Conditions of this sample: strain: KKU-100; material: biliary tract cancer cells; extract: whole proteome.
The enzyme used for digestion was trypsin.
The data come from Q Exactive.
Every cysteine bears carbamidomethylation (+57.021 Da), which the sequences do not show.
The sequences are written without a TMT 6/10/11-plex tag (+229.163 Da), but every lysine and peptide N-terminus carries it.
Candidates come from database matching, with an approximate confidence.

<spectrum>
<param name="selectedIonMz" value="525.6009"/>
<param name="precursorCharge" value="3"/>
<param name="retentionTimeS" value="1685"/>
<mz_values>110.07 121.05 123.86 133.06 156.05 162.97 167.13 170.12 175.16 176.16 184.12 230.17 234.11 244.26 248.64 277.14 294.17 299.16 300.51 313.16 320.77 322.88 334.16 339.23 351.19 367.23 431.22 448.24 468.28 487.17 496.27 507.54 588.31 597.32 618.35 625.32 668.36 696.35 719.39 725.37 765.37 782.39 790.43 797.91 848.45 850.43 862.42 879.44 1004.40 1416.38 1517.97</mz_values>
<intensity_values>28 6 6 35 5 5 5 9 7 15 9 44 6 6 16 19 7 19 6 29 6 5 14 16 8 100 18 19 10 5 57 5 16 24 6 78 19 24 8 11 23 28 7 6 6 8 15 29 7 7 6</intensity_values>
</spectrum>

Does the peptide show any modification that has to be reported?
No.

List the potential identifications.
HEEAPGHRPTTN (high, 99%)

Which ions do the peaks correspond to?
H immonium (110.07), y_1+ (133.06), b_1++ (184.12), tag ion (230.17), y_2+ (234.11), b_2++ (248.64), internal HR (294.17), b_3++ (313.16), a_1+ (339.23), internal GHR (351.19), b_1+ (367.23), y_8-H2O++ (431.22), internal PGHR (448.24), a_2+ (468.28), b_2+ (496.27), y_5+ (588.31), a_3+ (597.32), b_3+ (625.32), a_4+ (668.36), b_4+ (696.35), y_6+ (725.37), y_7-NH3+ (765.37), y_7+ (782.39), b_6+ (850.43), y_8-NH3+ (862.42), y_8+ (879.44)

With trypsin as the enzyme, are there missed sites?
There are none.

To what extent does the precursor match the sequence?
Expected m/z 525.6006; deviation +0.5 ppm.